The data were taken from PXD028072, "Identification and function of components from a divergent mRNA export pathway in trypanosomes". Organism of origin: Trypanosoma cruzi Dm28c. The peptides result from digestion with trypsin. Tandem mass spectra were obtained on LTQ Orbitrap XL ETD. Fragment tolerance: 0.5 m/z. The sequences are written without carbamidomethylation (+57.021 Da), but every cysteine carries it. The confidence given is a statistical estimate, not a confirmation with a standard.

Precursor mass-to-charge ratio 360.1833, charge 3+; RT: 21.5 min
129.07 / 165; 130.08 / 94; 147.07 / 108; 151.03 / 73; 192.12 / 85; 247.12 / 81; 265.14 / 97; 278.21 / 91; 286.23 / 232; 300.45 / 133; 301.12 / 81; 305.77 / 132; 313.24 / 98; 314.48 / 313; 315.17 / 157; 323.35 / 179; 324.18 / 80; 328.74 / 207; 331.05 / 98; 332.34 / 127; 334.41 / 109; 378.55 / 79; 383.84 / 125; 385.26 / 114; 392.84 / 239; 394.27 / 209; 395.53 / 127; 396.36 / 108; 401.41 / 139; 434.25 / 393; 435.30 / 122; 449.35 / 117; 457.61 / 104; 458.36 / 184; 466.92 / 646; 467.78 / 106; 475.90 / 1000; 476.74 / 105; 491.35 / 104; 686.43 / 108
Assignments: y_1-H2O 129.07 | y_1 147.07 | y_2 278.21 | y_5²⁺ 286.23 | b_5-H2O²⁺ 314.48 | b_5²⁺ 323.35 | y_7²⁺ 394.27 | b_7²⁺ 401.41 | y_4 434.25 | y_4 isotope 435.30 | b_8²⁺ 466.92 | y_8²⁺ 475.90 | y_6 686.43
Match: KYTDHGVMK
Estimated probability: 0.99
Not ruled out: none in contention
Modified residues: none
Elemental formula: C47H75N13O14S
Theoretical neutral mass: 1077.5277 Da
Bonds covered: 7 of 8
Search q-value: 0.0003
Protein: RNA helicase (TCDM_04204, V5B1V6)
Residues: 400-408
Organism: Trypanosoma cruzi